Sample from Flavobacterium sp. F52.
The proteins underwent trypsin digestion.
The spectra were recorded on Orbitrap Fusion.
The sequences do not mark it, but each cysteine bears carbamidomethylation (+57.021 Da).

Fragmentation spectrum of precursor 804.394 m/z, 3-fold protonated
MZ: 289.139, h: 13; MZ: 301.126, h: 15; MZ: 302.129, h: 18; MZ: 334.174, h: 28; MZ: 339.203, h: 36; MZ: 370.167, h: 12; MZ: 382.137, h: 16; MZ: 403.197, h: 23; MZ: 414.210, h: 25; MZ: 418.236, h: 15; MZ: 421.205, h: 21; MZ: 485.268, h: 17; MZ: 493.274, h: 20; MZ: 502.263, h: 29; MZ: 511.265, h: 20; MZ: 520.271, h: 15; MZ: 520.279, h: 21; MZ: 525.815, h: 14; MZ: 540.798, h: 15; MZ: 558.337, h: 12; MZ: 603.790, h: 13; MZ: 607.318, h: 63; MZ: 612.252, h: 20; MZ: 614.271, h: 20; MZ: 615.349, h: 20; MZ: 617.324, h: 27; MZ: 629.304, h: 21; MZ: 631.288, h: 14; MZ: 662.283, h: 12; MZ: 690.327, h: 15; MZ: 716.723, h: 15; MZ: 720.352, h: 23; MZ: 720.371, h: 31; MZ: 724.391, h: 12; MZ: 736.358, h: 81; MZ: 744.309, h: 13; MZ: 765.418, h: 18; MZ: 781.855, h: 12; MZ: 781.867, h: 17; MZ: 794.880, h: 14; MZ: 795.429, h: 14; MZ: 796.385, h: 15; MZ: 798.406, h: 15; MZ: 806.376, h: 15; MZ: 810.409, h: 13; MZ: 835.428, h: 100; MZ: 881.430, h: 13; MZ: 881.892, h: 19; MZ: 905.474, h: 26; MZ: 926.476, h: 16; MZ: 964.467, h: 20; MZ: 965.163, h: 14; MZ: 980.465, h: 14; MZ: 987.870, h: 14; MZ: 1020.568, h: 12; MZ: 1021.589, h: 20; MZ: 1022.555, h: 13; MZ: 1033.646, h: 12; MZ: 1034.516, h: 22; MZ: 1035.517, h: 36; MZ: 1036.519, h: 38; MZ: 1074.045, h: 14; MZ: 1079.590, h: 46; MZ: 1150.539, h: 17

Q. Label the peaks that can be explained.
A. 493.27 y4, 607.32 y5, 736.36 y6, 835.43 y7, 964.47 y8, 1035.52 y9, 1150.54 y10, 334.17 b3, 421.21 b4, 520.28 b5, 905.47 b9, 1034.52 b10, 403.20 b4-H2O, 502.26 b5-H2O, 615.35 b6-H2O, 798.41 p-H2O+++, 1036.52 y9 isotope

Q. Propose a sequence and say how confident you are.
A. GLYSVLSNAENLDAEVENFAQK
Reliability: firm, 99%
Other possibilities: none in contention